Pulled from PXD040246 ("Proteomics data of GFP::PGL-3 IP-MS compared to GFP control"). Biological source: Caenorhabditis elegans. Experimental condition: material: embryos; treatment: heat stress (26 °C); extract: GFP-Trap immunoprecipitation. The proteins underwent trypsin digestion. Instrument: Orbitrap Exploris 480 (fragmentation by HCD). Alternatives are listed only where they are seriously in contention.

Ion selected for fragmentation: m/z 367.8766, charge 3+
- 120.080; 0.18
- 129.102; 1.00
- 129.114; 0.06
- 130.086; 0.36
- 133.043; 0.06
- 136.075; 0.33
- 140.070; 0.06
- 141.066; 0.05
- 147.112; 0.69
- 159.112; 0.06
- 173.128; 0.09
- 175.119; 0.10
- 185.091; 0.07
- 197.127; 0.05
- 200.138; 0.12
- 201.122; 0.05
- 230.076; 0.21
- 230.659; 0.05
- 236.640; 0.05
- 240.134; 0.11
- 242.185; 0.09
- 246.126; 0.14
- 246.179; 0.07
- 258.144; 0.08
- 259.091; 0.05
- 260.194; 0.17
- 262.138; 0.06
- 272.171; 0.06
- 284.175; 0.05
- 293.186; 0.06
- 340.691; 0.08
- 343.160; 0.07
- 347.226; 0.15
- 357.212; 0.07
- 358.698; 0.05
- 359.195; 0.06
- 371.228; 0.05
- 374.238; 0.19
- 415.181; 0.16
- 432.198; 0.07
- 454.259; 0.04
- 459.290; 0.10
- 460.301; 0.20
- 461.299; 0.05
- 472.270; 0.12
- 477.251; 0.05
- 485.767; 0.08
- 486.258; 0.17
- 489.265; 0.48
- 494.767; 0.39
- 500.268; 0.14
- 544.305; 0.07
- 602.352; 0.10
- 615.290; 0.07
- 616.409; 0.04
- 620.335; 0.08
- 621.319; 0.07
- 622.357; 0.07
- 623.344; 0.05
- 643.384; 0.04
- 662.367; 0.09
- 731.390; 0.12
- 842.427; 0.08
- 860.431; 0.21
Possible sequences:
1. IKEELDNIK	0.99
Modified residues: none
Molecular formula: C48H84N12O17
Monoisotopic mass: 1100.6077 Da
Precursor neutral mass: 1100.608 Da
Interpreted peaks:
mz,ion
129.102,y1-H2O+
130.086,y1-NH3+
147.112,y1+
230.076,internal DN
240.134,internal KE-H2O
242.185,b2+
258.144,internal KE
259.091,internal EE
260.194,y2+
343.160,internal LDN
357.212,y3-NH3+
371.228,b3+
374.238,y3+
486.258,y8-NH3++
489.265,y4+
494.767,y8++
500.268,b4+
602.352,y5+
731.390,y6+
842.427,b7+
860.431,y7+